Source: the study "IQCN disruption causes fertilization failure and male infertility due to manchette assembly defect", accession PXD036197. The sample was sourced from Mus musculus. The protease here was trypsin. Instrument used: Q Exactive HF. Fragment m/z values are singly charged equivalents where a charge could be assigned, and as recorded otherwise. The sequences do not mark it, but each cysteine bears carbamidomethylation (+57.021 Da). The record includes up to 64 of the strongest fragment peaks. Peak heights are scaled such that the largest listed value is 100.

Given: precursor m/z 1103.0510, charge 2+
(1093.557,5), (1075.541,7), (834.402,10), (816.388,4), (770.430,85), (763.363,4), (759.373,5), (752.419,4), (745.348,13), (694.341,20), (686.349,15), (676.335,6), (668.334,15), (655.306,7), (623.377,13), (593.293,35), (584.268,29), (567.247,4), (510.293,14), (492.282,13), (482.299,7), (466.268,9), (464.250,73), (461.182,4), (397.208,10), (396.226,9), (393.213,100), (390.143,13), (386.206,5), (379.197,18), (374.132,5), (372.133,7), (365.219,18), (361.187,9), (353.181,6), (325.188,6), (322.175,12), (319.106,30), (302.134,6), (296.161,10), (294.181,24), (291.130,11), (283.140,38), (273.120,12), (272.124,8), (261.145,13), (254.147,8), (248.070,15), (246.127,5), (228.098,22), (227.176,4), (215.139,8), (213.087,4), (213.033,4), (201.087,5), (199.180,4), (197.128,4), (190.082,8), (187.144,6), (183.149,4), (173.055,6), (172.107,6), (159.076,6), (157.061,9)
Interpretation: (-17.03)-QPIAAETSAPINSGDPPTTILE - very likely
Modifications: cyclisation to pyroglutamate on the N-terminus; Precursor mass error: +1.2 ppm; Explained intensity: 62%; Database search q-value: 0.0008; Organism: Mus musculus; Observed mass: 2204.087 Da
Fragment matches: 261.145 y2; 770.430 y7; 322.175 b3; 393.213 b4; 464.250 b5; 593.293 b6; 694.341 b7; 752.419 y7-H2O; 676.335 b7-H2O; 763.363 b8-H2O; 834.402 b9-H2O; 294.181 a3; 365.219 a4; 159.076 int. SA; 173.055 int. GD; 187.144 int. TI-CO; 197.128 int. TI-H2O; 199.180 int. IL-CO; 201.087 int. AE; 213.087 int. DP; 215.139 int. TI; 227.176 int. IL; 272.124 int. AAE; 296.161 int. PPT; 302.134 int. AET; 325.188 int. PIN; 374.132 int. NSGD; 396.226 int. APIN; 397.208 int. PPTT; 510.293 int. PPTTI; 584.268 int. PINSGD; 623.377 int. PPTTIL